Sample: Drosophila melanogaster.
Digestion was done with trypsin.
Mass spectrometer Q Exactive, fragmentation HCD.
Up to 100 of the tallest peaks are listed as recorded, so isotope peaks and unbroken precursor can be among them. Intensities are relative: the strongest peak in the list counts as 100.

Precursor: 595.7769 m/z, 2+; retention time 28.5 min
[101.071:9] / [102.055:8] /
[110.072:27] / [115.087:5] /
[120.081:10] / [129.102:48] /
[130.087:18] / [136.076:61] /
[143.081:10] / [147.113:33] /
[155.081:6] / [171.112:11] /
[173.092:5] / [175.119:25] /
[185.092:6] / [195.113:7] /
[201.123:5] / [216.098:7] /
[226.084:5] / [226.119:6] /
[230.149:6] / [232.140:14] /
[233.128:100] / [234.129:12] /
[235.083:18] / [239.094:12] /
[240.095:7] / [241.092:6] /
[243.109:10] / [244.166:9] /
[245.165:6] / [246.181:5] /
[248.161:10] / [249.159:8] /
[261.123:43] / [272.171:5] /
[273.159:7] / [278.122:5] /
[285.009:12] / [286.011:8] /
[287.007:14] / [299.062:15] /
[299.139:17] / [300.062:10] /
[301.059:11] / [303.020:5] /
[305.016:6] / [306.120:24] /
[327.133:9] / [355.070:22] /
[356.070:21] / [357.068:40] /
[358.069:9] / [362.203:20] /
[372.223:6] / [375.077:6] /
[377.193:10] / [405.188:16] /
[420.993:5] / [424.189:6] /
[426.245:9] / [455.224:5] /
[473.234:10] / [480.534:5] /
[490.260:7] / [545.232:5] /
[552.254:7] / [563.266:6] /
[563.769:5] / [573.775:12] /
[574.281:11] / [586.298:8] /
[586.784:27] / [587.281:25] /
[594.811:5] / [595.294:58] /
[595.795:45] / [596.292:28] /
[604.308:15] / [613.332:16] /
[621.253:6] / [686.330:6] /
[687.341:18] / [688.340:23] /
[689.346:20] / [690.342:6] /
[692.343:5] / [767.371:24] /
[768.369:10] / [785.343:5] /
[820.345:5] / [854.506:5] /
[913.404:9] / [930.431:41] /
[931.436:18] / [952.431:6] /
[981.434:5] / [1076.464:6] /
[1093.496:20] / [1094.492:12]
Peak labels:
* 101.071 = imm. Q
* 129.102 = y(1)-H2O
* 130.087 = y(1)-NH3
* 136.076 = imm. Y
* 147.113 = y(1)
* 216.098 = internal NT
* 230.149 = y(2)-H2O
* 233.128 = a(2)
* 234.129 = a(2) iso1
* 243.109 = internal NQ
* 248.161 = y(2)
* 261.123 = b(2)
* 299.139 = internal YY-CO
* 327.133 = internal YY
* 362.203 = y(3)
* 424.189 = b(3)
* 473.234 = y(4)-NH3
* 490.260 = y(4)
* 586.298 = y(5)-H2O
* 604.308 = y(5)
* 767.371 = y(6)
* 768.369 = y(6) iso1
* 913.404 = y(7)-NH3
* 930.431 = y(7)
* 931.436 = y(7) iso1
* 1076.464 = y(8)-NH3
* 1093.496 = y(8)
* 1094.492 = y(8) iso1
Sequence: PYYYNQNTK 99%
Mods: none
Molecular formula: C55H75N13O17
Calculated monoisotopic mass: 1189.5404 Da
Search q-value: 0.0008
Taxon: Drosophila melanogaster